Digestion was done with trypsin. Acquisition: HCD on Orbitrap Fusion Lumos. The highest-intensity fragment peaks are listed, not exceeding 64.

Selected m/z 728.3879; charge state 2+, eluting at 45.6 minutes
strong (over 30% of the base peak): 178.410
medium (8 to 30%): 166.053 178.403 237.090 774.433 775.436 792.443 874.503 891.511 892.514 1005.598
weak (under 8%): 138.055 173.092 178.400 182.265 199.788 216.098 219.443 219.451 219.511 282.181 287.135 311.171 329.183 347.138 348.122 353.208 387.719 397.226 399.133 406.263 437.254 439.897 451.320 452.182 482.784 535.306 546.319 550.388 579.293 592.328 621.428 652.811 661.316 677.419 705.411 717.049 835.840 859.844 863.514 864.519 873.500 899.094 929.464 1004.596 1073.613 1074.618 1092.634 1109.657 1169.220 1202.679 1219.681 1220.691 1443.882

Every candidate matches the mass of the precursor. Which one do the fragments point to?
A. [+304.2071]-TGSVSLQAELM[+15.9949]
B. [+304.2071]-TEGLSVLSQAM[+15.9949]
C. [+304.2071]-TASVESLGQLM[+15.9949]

B, [+304.2071]-TEGLSVLSQAM[+15.9949].

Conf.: 99%
Labelled peaks:
166.053: y(1)
173.092: y(2)-CH4SO
237.090: y(2)
287.135: internal SQA
311.171: internal LSQ-H2O
329.183: internal LSQ
347.138: y(3)-H2O
348.122: y(3)-NH3
406.263: b(1)
452.182: y(4)
535.306: b(2)
592.328: b(3)
677.419: a(4)
705.411: b(4)
774.433: b(5)-H2O
792.443: b(5)
863.514: a(6)
873.500: b(6)-H2O
891.511: b(6)
1004.596: b(7)
1073.613: b(8)-H2O
1219.681: b(9)
1220.691: b(9) isotope